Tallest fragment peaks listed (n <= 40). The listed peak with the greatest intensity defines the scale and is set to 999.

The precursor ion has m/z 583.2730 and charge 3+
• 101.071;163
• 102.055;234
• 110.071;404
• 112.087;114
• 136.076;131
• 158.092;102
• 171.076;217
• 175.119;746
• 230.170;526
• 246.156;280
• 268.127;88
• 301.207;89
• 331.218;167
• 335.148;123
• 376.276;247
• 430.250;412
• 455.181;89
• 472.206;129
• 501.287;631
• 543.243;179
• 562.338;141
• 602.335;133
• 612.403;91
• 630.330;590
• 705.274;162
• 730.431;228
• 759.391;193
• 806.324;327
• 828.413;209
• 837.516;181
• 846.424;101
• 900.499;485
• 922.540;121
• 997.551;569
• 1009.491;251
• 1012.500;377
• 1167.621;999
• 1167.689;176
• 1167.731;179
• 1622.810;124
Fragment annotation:
175.119 → y1+
335.148 → y2+
472.206 → y3+
543.243 → y4+
301.207 → b1+
430.250 → b2+
501.287 → b3+
630.330 → b4+
158.092 → y1-NH3+
455.181 → y3-NH3+
602.335 → a4+
101.071 → imm. Q
102.055 → imm. E
110.071 → imm. H
112.087 → imm. R-NH3
230.170 → cleaved tag
Proposed sequence: (+229.16)-AEAEQSVTC(+57.02)AHC(+57.02)R [confident, 99%]
Molecular formula: C66[13C]4H115N22[15N]O25S2
Share of listed intensity explained: 44%
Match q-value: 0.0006
Protein match: Zinc finger ZZ-type and EF-hand domain-containing protein 1 (ZZEF1, O43149)
Observed mass: 1746.797 Da
Order not shown by the fragments: Q5-C9

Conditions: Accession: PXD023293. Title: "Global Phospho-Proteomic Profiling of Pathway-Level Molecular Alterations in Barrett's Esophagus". The material is from Homo sapiens. Experimental condition: material: esophageal biopsy; multiplexed: Barrett's esophagus, paired adjacent normal and non-Barrett's control biopsies. The protease here was trypsin. Spectrometer: Q Exactive HF-X. Fragment m/z values are singly charged equivalents where a charge could be assigned, and as recorded otherwise.